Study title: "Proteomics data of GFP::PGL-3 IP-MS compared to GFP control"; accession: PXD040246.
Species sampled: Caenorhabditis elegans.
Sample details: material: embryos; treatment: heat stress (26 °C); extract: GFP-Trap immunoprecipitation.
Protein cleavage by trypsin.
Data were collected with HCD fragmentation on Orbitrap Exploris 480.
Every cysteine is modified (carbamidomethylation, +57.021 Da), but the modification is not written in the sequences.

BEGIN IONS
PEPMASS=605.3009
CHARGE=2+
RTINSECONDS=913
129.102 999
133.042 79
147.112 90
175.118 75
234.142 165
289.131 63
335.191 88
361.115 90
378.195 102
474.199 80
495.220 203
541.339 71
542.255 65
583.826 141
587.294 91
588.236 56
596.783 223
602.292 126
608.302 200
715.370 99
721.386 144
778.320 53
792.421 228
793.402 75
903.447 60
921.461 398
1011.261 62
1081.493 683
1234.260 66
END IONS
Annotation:
147.112 y1 +K
234.142 y2 +S
335.191 y3 +T
495.220 y4 +C
608.302 y5 +L
721.386 y6 +I
792.421 y7 +A
921.461 y8 +E
1081.493 y9 +C
289.131 b2 +KC
602.292 b5 +EAI
715.370 b6 +L
129.102 y1-H2O
903.447 y8-H2O
596.783 prec-NH3²⁺
361.115 int CEA
474.199 int CEAI
133.042 C(cam) immonium
Putative IDs:
* KCEAILCTSK [very strong, 99%]
PTMs: only the fixed ones; Chemical formula: C49H88N14O17S2; Mass error: -1.7 ppm; Intensity explained: 82%; Cleavages seen: 9 of 9; Protein match: Dicer-related helicase (drh-1, G5EDI8); Position in protein: 893-902; Neutral mass: 1208.587 Da; Order not fixed by the main ion series: none